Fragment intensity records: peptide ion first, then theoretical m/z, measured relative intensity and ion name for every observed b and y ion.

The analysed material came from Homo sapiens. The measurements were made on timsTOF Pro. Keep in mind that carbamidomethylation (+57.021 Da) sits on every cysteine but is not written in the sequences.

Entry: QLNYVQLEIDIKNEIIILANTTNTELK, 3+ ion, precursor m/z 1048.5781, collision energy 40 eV
242.150  11 b2, 519.256  30 b4, 604.330  37 y5, 618.325  25 b5, 705.378  34 y6, 746.383  30 b6, 806.425  25 y7, 843.967  35 y15 2+, 859.467  29 b7, 907.488  30 b15 2+
908.015  44 y16 2+, 920.468  62 y8, 964.030  45 b16 2+, 991.505  29 y9, 1020.572  100 b17 2+, 1022.070  47 y18 2+, 1078.612  42 y19 2+, 1101.594  48 b9, 1104.589  42 y10, 1112.633  32 b19 2+
1143.134  42 y20 2+, 1199.676  49 y21 2+, 1217.674  4 y11, 1263.705  4 y22 2+, 1313.239  4 y23 2+, 1327.724  27 b23 2+, 1330.758  29 y12, 1451.792  50 y25 2+

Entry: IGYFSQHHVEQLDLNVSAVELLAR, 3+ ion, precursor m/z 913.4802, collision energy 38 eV
334.176  47 b3, 472.324  50 y4, 481.245  50 b4, 485.730  91 b8 2+, 599.786  56 b10 2+, 601.367  42 y5, 663.815  79 b11 2+, 696.335  23 b6, 700.435  71 y6, 720.357  100 b12 2+
771.472  42 y7, 777.870  93 b13 2+, 834.412  62 b14 2+, 858.504  91 y8, 891.434  26 b15 2+, 940.968  65 b16 2+, 957.573  43 y9, 970.453  41 b8, 984.484  73 b17 2+, 1022.053  53 y18 2+
1069.521  39 b9, 1069.537  41 b19 2+, 1071.616  79 y10, 1129.598  56 y20 2+, 1184.700  59 y11, 1190.600  46 b21 2+, 1299.727  37 y12, 1439.707  42 b12, 1669.912  44 y15

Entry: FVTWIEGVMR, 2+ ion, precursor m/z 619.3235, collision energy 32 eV
348.192  10 b3, 462.249  14 y4, 534.271  11 b4, 591.292  27 y5, 647.355  12 b5, 704.376  100 y6, 890.455  52 y7, 991.503  57 y8, 1090.571  32 y9

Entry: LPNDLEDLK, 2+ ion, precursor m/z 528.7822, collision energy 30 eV
260.197  24 y2, 325.187  33 b3, 375.224  25 y3, 440.214  27 b4, 504.266  16 y4, 617.350  16 y5, 732.377  41 y6, 797.368  39 b7, 846.420  100 y7, 910.452  7 b8
943.473  11 y8

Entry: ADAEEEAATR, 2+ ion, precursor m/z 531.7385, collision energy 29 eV
258.108  24 b3, 276.167  47 y2, 347.204  12 y3, 387.151  11 b4, 418.241  21 y4, 516.194  20 b5, 547.283  58 y5, 676.326  100 y6, 805.369  32 y7, 876.406  64 y8
991.433  15 y9

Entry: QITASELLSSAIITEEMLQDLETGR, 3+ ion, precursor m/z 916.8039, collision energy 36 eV
333.188  70 y3, 462.231  84 y4, 531.766  100 y9 2+, 575.315  76 y5, 630.309  79 b6, 690.342  83 y6, 743.393  97 b7, 818.400  94 y7, 856.477  51 b8, 931.484  63 y8
1062.525  42 y9, 1101.579  49 b11, 1191.567  78 y10, 1320.610  29 y11, 1327.747  47 b13